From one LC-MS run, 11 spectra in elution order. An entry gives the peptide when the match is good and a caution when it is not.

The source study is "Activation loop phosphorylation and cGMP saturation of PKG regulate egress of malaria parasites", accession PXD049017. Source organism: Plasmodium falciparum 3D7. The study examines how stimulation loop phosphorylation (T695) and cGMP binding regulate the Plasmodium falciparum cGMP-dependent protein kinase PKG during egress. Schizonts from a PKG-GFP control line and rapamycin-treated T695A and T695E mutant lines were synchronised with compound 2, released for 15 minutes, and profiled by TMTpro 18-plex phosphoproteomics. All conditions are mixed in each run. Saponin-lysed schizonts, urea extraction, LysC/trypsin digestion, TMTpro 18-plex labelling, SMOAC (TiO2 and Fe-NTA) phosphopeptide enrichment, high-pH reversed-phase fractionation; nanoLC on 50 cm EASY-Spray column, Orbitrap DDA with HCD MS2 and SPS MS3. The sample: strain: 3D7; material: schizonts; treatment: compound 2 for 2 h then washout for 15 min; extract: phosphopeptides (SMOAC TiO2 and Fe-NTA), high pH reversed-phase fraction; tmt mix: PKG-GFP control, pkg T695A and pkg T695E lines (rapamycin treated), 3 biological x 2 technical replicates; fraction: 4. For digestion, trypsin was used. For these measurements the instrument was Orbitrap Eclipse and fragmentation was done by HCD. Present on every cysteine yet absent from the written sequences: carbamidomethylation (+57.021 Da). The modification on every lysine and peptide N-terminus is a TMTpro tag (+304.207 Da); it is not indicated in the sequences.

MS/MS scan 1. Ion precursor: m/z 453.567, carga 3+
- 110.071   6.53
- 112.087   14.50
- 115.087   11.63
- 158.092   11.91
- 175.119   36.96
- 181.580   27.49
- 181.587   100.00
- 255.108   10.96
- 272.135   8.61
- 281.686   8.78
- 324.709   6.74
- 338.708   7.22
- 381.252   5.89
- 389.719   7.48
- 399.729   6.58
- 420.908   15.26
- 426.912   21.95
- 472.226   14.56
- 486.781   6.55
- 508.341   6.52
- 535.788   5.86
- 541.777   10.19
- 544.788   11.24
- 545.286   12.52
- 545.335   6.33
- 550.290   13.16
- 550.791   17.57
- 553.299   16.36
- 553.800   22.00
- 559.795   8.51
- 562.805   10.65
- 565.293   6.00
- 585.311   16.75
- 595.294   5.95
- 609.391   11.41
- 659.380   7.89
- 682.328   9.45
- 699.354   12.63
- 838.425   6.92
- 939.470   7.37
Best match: TRNIS[Phospho]NNR (95%)
Monoisotopic mass: 1357.6788 Da | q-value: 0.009 | From protein: non-specific serine/threonine protein kinase (PF3D7_0317200, O77385) | Precursor neutral mass: 1357.679 Da
Identified fragments: 175.119: y1, 585.311: y5-H3PO4, 420.908: p-H3PO4^3, 472.226: y4-H3PO4, 112.087: immonium R-NH3, 699.354: y6-H3PO4, 158.092: y1-NH3, 281.686: b2^2, 272.135: y2-NH3, 659.380: b3-NH3, 939.470: b5-NH3, 338.708: b3^2, 486.781: b6-H3PO4^2, 545.335: b2-NH3

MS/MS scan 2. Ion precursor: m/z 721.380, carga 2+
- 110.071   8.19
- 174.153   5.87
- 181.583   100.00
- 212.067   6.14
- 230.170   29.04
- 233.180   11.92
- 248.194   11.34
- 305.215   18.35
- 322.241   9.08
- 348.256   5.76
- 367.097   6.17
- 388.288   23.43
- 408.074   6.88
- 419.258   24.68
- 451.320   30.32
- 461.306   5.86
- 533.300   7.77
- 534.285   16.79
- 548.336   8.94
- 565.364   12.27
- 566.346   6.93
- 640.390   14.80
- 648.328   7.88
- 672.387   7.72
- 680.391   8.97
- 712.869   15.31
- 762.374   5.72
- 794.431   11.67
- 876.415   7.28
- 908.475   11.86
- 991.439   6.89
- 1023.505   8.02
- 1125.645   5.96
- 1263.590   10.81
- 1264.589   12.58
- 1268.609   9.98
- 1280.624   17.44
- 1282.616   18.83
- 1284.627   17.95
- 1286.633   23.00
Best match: NDNNNDK (95%)
Monoisotopic mass: 1440.7454 Da | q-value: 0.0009 | Precursor neutral mass: 1440.745 Da
Identified fragments: 451.320: y1, 419.258: b1, 305.215: intact tag, 534.285: b2, 712.869: p-NH3^2, 908.475: y5, 794.431: y4, 680.391: y3, 548.336: y2-H2O, 1023.505: y6, 648.328: b3, 876.415: b5, 566.346: y2, 991.439: b6, 762.374: b4

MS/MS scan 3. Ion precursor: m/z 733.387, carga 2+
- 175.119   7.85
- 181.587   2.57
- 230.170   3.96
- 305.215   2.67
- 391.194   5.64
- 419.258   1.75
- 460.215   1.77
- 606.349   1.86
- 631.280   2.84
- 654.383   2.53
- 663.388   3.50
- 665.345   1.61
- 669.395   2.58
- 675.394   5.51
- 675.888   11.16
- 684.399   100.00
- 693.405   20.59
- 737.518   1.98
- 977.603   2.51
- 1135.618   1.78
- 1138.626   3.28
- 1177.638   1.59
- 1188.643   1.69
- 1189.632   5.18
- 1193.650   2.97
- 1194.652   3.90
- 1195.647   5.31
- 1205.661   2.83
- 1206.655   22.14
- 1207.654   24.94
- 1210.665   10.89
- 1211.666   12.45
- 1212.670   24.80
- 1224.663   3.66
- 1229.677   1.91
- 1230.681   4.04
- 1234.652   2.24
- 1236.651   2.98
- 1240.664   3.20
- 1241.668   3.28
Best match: KGNS[Phospho]SER (60%); or anything else (40%)
Precursor neutral mass: 1464.759 Da
Identified fragments: 684.399: p-H3PO4^2, 175.119: y1, 391.194: y3, 631.280: y6-H3PO4, 305.215: intact tag, 977.603: b4-H3PO4, 737.518: b1, 460.215: y4-H3PO4

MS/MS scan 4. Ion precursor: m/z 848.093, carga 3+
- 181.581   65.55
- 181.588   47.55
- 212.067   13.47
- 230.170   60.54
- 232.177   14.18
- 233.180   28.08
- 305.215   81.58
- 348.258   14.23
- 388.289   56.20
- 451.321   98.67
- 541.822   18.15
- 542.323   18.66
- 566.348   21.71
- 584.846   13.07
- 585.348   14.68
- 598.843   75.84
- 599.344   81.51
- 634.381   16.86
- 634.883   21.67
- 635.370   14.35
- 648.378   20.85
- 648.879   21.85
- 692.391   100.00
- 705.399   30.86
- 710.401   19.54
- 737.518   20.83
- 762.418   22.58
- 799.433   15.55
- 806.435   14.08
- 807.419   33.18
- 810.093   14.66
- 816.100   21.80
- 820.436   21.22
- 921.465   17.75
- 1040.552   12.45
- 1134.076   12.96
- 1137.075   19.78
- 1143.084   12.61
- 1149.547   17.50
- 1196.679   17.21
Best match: not identified
Precursor neutral mass: 2541.257 Da

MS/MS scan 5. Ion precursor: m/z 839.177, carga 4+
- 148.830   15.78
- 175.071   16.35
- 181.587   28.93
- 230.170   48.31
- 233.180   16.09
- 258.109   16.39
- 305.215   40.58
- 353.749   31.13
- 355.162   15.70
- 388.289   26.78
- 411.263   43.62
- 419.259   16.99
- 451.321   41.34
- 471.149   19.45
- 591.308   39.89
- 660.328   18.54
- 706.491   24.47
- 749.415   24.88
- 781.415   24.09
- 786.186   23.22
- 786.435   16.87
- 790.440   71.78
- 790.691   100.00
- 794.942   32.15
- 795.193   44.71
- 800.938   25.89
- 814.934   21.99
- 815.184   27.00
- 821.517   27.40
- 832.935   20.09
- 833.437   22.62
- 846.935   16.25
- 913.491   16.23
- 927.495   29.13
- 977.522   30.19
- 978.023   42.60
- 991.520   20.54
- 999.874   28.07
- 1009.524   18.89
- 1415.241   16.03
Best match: no reliable match
Precursor neutral mass: 3352.679 Da

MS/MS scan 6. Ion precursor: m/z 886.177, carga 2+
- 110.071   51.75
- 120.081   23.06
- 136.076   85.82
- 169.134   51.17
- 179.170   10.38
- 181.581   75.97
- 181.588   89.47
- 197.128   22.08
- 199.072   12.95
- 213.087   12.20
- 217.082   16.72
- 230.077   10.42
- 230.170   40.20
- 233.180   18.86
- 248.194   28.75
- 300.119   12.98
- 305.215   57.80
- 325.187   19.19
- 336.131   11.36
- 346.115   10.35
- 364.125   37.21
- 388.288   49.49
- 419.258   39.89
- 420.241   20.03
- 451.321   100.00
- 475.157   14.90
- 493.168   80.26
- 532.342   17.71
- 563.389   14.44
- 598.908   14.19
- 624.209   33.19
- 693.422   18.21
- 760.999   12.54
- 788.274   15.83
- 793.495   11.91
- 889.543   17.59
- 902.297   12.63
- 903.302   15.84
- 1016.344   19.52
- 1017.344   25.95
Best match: not identified
Precursor neutral mass: 1770.339 Da

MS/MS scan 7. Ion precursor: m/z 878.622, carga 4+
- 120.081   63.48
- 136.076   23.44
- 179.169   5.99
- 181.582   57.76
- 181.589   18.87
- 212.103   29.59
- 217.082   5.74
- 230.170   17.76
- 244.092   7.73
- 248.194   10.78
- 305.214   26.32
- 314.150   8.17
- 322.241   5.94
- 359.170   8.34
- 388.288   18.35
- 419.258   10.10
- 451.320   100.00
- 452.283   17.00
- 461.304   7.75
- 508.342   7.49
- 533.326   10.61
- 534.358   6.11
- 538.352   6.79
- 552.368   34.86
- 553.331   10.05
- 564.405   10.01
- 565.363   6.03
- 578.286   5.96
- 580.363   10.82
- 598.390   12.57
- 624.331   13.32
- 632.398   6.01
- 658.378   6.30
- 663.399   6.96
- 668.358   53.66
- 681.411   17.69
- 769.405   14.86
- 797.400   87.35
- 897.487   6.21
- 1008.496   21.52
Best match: unknown
Precursor neutral mass: 3510.459 Da

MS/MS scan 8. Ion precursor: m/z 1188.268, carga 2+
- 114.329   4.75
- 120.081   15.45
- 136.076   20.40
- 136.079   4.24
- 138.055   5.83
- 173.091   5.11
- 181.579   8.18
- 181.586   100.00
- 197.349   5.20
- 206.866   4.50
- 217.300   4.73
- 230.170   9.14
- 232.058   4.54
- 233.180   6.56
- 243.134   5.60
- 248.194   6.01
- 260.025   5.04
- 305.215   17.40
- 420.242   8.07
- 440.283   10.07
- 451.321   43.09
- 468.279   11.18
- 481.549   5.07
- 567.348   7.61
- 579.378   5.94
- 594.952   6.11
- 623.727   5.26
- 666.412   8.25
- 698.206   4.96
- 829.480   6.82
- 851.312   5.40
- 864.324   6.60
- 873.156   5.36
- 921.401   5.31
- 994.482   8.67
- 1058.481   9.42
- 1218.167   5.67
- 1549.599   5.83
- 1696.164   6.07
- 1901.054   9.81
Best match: no confident match
Precursor neutral mass: 2374.521 Da

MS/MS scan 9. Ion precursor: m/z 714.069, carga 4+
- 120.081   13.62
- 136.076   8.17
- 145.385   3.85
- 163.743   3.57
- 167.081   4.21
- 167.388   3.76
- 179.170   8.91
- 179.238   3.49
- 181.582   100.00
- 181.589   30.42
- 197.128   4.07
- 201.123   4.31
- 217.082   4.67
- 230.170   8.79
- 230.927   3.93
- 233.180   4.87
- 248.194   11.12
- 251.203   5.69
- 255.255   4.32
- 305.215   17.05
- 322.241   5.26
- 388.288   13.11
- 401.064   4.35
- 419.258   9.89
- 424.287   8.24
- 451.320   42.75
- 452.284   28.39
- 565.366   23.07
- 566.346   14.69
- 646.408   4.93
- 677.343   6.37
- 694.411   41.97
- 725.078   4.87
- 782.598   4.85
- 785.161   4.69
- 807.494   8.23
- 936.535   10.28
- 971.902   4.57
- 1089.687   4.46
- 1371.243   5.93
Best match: no peptide assigned
Precursor neutral mass: 2852.247 Da

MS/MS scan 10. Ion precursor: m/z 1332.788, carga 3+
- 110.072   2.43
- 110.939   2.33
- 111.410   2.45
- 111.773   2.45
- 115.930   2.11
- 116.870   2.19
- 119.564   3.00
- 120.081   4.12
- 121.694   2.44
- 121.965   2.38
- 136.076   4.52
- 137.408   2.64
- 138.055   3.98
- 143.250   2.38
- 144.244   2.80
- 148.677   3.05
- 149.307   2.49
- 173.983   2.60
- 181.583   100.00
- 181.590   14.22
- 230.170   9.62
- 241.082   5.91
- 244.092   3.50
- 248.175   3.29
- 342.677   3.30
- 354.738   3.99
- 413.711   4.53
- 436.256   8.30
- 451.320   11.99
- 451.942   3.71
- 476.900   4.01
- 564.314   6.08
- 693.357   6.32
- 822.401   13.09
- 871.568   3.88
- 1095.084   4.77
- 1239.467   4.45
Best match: no reliable match
Precursor neutral mass: 3995.342 Da

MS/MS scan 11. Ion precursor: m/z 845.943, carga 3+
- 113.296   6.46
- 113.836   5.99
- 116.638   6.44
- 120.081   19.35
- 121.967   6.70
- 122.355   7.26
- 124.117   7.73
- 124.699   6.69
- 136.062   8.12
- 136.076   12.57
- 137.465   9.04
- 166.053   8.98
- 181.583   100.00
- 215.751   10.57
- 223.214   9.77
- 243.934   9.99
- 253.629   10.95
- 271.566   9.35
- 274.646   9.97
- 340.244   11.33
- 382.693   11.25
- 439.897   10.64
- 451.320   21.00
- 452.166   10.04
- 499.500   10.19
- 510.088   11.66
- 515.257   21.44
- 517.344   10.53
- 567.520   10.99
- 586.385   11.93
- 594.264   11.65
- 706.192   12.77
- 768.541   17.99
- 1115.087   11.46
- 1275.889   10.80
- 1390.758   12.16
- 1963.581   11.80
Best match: no peptide assigned
Precursor neutral mass: 2534.807 Da